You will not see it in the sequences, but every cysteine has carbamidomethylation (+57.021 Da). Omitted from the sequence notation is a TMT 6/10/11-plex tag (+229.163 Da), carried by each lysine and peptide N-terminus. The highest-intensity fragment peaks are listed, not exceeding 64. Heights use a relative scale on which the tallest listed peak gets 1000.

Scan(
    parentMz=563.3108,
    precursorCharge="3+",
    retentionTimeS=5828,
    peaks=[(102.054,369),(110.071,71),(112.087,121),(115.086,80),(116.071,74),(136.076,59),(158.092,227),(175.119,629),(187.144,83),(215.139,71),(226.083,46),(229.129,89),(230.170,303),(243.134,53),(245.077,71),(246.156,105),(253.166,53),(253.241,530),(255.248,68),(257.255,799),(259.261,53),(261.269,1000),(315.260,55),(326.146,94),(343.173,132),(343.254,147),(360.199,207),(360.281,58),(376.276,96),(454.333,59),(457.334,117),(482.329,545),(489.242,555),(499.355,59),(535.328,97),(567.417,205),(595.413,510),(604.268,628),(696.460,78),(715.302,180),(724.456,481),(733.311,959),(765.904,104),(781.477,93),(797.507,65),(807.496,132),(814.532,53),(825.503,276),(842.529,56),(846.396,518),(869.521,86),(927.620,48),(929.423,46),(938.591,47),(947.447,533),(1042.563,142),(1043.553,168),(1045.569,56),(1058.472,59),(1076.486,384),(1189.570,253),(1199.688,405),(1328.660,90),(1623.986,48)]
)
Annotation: 175.119 (y1 +R) | 246.156 (y2 +A) | 360.199 (y3 +N) | 489.242 (y4 +E) | 604.268 (y5 +D) | 733.311 (y6 +E) | 846.396 (y7 +L) | 947.447 (y8 +T) | 1076.486 (y9 +E) | 1189.570 (y10 +I) | 343.254 (b1 +L) | 499.355 (b2 +R) | 842.529 (b5 +IET) | 1199.688 (b8 +LED) | 158.092 (y1-NH3) | 229.129 (y2-NH3) | 343.173 (y3-NH3) | 715.302 (y6-H2O) | 1058.472 (y9-H2O) | 482.329 (b2-NH3) | 595.413 (b3-NH3) | 724.456 (b4-NH3) | 825.503 (b5-NH3) | 938.591 (b6-NH3) | 315.260 (a1) | 814.532 (a5) | 187.144 (int. TL-CO) | 215.139 (int. TL) | 243.134 (int. IE) | 245.077 (int. ED) | 102.054 (imm. E) | 112.087 (imm. R-NH3) | 230.170 (whole tag)
Putative peptide: LRIETLEDENAR
Confidence: 0.99
Mods: only the fixed ones
Calculated mass: 1686.9104 Da
Precursor mass error: +0.1 ppm
Explained intensity: 66%
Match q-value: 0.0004
From protein: Uncharacterized protein (MGAL_10B077567, A0A8B6HIW0)
Organism: Mytilus galloprovincialis
Observed mass: 1686.911 Da
Residues the ladder does not order: none

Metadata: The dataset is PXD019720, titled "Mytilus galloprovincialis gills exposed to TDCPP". Sample source (organism): Mytilus galloprovincialis. The sample was digested using trypsin. Instrument: LTQ Orbitrap Elite.